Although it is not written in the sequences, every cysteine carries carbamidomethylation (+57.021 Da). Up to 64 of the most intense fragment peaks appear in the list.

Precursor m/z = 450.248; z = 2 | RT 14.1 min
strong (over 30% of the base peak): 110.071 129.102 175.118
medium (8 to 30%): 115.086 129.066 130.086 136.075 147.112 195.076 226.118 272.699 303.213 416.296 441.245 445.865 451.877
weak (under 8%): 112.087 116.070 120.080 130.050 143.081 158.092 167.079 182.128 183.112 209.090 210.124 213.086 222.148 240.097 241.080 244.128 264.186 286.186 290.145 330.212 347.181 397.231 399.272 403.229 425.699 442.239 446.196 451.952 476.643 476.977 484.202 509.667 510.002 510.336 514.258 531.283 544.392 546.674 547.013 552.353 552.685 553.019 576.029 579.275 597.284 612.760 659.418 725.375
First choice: (-17.03)-QEDKIKR
Confidence in the match: confident, 99%
Other possibilities: nothing close
Chemical formula: C38H66N12O13
Calculated mass: 898.4872 Da
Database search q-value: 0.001
Protein's organism: Homo sapiens
Stretches of unproven order: Q1-E2
Peak assignments:
- 175.118: y1
- 416.296: y3
- 303.213: y2
- 441.245: prec-18^2
- 272.699: y4^2
- 597.284: b5
- 330.212: y5^2
- 241.080: b2
- 158.092: y1-17
- 264.186: y4-17^2
- 544.392: y4
- 286.186: y2-17
- 213.086: a2
- 112.087: R-17 immonium
- 659.418: y5
- 579.275: b5-18
- 399.272: y3-17
- 725.375: b6
- 484.202: b4

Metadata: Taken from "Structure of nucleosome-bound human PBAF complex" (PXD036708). Species sampled: Homo sapiens. Sample conditions: strain: Expi293F; material: purified recombinant PBAF complex bound to acetylated nucleosome; treatment: DSS cross-linking with ADP-BeF3. Proteins were subjected to digestion with trypsin. Recorded with HCD fragmentation (instrument: Q Exactive).